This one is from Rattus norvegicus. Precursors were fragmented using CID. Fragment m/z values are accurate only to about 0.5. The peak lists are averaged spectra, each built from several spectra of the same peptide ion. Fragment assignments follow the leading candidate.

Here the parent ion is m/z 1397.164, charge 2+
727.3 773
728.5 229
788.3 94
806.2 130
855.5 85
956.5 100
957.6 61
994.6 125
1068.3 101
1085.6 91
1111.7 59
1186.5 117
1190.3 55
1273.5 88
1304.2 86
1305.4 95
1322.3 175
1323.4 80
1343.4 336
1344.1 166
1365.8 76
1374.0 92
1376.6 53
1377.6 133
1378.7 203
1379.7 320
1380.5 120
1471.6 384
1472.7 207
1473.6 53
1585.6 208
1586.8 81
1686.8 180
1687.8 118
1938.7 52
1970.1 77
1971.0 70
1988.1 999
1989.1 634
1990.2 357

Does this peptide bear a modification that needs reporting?
No modification to report.

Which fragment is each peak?
727.3 -> y7, 855.5 -> y8, 956.5 -> y9, 1085.6 -> y10, 1186.5 -> y11, 1273.5 -> y12, 1471.6 -> y14, 1585.6 -> y15, 1686.8 -> y16, 1988.1 -> y19, 994.6 -> y19++, 1111.7 -> y21++, 806.2 -> b7, 1322.3 -> b12, 1938.7 -> b18, 1970.1 -> y19-H2O, 788.3 -> b7-H2O, 1190.3 -> b11-H2O, 1305.4 -> b12-NH3, 1068.3 -> y20++ or y10-NH3, 957.6 -> y9 13C, 1323.4 -> b12 13C, 1472.7 -> y14 13C, 1687.8 -> y16 13C, 1971.0 -> y19-H2O 13C, 1989.1 -> y19 13C

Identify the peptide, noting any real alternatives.
#1 LAEEESFPGFTNPTSTETQPAGVIDR (very high)

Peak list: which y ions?
y7, y8, y9, y10, y11, y12, y14, y15, y16, y19 and y21.

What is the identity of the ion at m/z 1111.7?
What appears at m/z 1111.7 is y21++, namely the last 21 residues (SFPGFTNPTSTETQPAGVIDR), charge 2+.